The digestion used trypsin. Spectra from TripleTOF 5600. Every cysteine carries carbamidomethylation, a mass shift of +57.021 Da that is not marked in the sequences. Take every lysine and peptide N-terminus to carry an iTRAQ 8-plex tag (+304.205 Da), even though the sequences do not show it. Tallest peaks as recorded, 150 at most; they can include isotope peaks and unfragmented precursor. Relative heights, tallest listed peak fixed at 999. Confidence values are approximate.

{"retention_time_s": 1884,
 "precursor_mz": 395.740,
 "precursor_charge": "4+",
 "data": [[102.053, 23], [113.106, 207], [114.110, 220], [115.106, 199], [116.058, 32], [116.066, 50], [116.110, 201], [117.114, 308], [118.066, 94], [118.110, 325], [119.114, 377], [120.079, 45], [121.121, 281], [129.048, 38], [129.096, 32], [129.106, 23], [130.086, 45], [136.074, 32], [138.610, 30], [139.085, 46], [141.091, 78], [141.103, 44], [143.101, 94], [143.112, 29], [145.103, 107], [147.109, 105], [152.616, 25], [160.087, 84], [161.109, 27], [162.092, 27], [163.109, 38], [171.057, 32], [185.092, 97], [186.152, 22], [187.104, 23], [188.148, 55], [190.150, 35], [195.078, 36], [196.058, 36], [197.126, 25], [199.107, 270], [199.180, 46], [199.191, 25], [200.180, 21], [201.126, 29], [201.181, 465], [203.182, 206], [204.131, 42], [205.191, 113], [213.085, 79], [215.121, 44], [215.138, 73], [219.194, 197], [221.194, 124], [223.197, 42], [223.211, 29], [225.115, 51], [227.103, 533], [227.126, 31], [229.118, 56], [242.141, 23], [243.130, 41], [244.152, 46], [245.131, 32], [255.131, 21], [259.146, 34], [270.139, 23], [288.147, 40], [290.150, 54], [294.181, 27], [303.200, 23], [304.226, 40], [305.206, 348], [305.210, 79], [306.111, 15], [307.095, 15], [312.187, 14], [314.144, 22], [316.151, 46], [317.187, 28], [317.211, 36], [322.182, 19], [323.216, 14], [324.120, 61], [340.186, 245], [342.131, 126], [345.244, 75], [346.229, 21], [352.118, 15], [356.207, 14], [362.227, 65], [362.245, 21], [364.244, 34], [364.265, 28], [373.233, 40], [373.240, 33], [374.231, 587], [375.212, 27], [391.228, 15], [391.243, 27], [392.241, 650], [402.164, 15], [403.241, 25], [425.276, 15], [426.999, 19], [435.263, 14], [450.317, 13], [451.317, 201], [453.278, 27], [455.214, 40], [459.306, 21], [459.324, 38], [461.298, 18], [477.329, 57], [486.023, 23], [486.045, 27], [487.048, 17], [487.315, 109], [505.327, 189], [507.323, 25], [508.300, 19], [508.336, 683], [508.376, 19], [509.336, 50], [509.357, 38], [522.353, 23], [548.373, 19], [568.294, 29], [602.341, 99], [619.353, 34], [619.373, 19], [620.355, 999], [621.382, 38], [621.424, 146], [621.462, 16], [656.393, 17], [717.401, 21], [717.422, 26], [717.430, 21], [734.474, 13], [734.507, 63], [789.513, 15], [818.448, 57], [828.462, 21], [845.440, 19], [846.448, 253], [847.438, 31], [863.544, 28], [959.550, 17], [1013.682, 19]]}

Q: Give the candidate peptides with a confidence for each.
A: SIDPELLGK (secure, 99%)

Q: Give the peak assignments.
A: 113.106 (tag reporter); 114.110 (tag reporter); 115.106 (tag reporter); 116.110 (tag reporter); 117.114 (tag reporter); 118.110 (tag reporter); 119.114 (tag reporter); 121.121 (tag reporter); 305.210 (whole tag); 324.120 (int(DPE-H2O)); 340.186 (int(PEL)); 342.131 (int(DPE)); 364.244 (a(1)); 391.243 (parent-H2O++++); 392.241 (b(1)); 451.317 (y(1)); 455.214 (int(IDPE)); 477.329 (a(2)); 487.315 (b(2)-H2O); 505.327 (b(2)); 508.336 (y(2)); 509.336 (y(2) isotope); 602.341 (b(3)-H2O); 620.355 (b(3)); 621.424 (y(3)); 717.401 (b(4)); 734.507 (y(4)); 818.448 (a(5)); 846.448 (b(5)); 863.544 (y(5))

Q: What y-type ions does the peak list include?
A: y1, y2, y3, y4 and y5.

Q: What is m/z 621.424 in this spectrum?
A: The m/z 621.424 peak is y(3), meaning the last 3 residues (LGK), charge 1+.

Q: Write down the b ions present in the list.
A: b1, b2, b3, b4 and b5.